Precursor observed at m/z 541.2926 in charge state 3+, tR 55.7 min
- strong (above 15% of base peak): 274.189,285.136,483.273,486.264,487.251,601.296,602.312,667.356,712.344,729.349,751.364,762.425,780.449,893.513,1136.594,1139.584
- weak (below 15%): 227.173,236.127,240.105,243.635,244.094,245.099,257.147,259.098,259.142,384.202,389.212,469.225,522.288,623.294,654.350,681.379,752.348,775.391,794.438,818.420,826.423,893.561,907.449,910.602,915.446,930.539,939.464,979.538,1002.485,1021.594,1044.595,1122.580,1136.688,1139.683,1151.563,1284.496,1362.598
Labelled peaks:
* 227.173 = int LL
* 243.635 = y4++
* 274.189 = y2
* 285.136 = int FH
* 384.202 = int VFH
* 389.212 = y3
* 483.273 = b4
* 486.264 = y4
* 601.296 = y5
* 667.356 = b6
* 729.349 = y6
* 762.425 = b7-H2O
* 780.449 = b7
* 893.513 = b8
* 1021.594 = b9
* 1122.580 = y10-NH3
* 1136.594 = b10
* 1139.584 = y10
Best match: VVFHPSLLQDPDVR (99%)
Modified residues: none | Chemical formula: C74H116N20O21 | Precursor error: -4.0 ppm | Intensity explained: 64% | Bonds covered: 8 of 13 | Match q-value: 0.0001 | Observed mass: 1620.856 Da | Residues whose order the peaks leave open: V1-H4, P5-S6, V13-R14

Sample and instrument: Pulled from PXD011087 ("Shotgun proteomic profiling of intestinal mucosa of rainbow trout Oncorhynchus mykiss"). The sample originates from Oncorhynchus mykiss. Sample conditions: material: posterior intestinal mucosa; treatment: mock exposure (sterile tryptic soya broth); time: 3 days post exposure; extract: FASP tryptic digest. The protein sample was treated with trypsin for digestion. What were the spectra measured on? TripleTOF 5600.